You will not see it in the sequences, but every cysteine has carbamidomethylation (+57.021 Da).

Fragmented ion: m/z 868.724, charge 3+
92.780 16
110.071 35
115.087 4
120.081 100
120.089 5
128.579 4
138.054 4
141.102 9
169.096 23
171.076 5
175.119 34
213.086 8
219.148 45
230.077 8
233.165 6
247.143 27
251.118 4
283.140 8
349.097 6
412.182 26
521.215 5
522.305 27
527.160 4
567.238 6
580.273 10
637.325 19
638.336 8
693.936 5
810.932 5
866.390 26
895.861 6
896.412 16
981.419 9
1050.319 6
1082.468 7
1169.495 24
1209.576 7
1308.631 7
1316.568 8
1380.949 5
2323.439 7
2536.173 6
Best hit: VFMGCPGQEPALFSTDNDDFTVR as its M+1 isotope
Match probability: 90%
Theoretical neutral mass: 2602.1468 Da
Bonds covered: 9 of 22
Residues whose order the peaks leave open: V1-F2, M3-L12, N17-D18, F20-V22
Marked peaks:
175.119  y1
522.305  y4
637.325  y5
866.390  y7
981.419  y8
1082.468  y9
1169.495  y10
1316.568  y11
247.143  b2
219.148  a2
141.102  internal PA-CO
169.096  internal PA
230.077  internal DN
283.140  internal PGQ
349.097  internal MGC
412.182  internal PGQE
580.273  internal PGQEPA
120.081  imm(F)

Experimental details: The specimen is from Homo sapiens. Digestion of the proteins employed trypsin. Fragmentation = HCD.